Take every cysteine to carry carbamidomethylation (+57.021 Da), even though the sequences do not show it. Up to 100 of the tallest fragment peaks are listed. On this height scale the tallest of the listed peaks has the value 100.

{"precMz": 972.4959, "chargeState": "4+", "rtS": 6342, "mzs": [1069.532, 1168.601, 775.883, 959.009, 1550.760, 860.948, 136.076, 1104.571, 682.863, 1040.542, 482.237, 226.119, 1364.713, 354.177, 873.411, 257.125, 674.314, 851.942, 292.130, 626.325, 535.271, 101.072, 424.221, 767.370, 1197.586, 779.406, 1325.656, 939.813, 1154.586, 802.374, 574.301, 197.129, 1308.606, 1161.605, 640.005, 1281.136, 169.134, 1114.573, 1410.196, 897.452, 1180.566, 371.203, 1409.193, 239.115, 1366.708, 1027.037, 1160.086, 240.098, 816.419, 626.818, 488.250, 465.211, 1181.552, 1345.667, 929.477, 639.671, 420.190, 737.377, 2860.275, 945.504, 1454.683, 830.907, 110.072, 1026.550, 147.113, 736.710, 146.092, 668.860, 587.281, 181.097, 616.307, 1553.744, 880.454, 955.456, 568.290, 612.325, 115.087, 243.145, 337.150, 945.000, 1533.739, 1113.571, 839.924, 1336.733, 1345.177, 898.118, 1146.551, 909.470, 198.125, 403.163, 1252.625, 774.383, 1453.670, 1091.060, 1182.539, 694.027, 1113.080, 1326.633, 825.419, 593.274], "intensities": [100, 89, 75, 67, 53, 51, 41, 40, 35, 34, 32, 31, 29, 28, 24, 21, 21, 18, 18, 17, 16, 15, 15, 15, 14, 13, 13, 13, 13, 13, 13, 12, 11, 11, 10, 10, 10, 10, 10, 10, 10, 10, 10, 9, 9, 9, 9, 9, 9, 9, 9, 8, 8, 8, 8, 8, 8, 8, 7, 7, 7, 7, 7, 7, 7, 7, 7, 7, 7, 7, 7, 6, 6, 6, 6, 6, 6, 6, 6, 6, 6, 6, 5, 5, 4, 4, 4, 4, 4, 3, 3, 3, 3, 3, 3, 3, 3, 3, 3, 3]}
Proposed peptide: RPLEQQQPHHIPTSAPVYQQPQQQPVAQSYGGYK with an M+1 precursor - probable
Theoretical neutral mass: 3884.9347 Da; Backbone bonds with an ion: 20 of 33; Source protein: LIM and SH3 domain protein 1 (LASP1, Q14847); Position in protein: 154-187; Protein's organism: Homo sapiens; Measured neutral mass: 3885.954 Da (M+1 peak); Order not fixed by the main ion series: R1-Q7, P8-H9, P12-S14, P21-Q22, P25-V26, G31-Y33
Interpreted peaks: y1 (147.113), y4 (424.221), y5 (587.281), y6 (674.314), y7 (802.374), y8 (873.411), y10 (1069.532), y10²⁺ (535.271), y11 (1197.586), y12 (1325.656), y14 (1550.760), y14²⁺ (775.883), y15²⁺ (839.924), b7 (880.454), b9 (1114.573), b10²⁺ (626.325), b11 (1364.713), b11²⁺ (682.863), b14²⁺ (825.419), b15²⁺ (860.948), b15³⁺ (574.301), b16²⁺ (909.470), b17²⁺ (959.009), b17³⁺ (639.671), b18²⁺ (1040.542), b18³⁺ (694.027), b19²⁺ (1104.571), b19³⁺ (736.710), b20²⁺ (1168.601), b20³⁺ (779.406), b22²⁺ (1281.136), b23²⁺ (1345.177), b24²⁺ (1409.193), b24³⁺ (939.813), y9-NH3 (955.456), y11-NH3 (1180.566), y12-NH3 (1308.606), y14-NH3 (1533.739), y14-NH3²⁺ (767.370), y15-H2O²⁺ (830.907), y23-H2O²⁺ (1252.625), b14-H2O²⁺ (816.419), b15-H2O²⁺ (851.942), b20-NH3²⁺ (1160.086), int PV-CO (169.134), int PV (197.129), int QP-CO (198.125), int QP (226.119), int QQ (257.125), int YQ (292.130), int QQP (354.177), int YQQ (420.190), int QQQP (482.237), int PVYQ (488.250), int PVYQQ (616.307), imm. Q (101.072), imm. H (110.072), imm. Y (136.076), b17³⁺ M+1 (640.005)

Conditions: Species of origin: Homo sapiens. Conditions of this sample: material: cell line; strain: IGROV1CP. The digest was prepared with trypsin. The spectra were recorded with HCD fragmentation.